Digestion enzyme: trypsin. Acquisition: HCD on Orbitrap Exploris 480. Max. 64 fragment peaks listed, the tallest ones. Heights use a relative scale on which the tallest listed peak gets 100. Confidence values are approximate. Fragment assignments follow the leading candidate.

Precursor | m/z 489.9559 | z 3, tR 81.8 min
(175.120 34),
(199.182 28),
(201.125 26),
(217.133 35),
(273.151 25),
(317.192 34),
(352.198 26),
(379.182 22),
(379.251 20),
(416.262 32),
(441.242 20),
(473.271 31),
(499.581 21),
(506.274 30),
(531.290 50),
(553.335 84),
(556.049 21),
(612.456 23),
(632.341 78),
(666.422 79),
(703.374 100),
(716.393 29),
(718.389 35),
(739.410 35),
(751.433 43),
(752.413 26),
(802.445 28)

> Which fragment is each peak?
  175.120 y1 +R
  317.192 y3 +AA
  416.262 y4 +V
  531.290 y5 +D
  632.341 y6 +T
  703.374 y7 +A
  802.445 y8 +V
  553.335 b5
  666.422 b6 +L

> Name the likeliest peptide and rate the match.
KDIPVLVATDVAAR [confident, 99%]

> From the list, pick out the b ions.
b5 and b6.

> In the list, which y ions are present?
y1, y3, y4, y5, y6, y7 and y8.

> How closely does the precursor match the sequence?
Using the theoretical m/z of 489.9558, one obtains an error of +0.1 ppm.

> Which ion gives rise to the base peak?
The ion y7 accounts for m/z 703.374: the last 7 residues (ATDVAAR), charge 1+.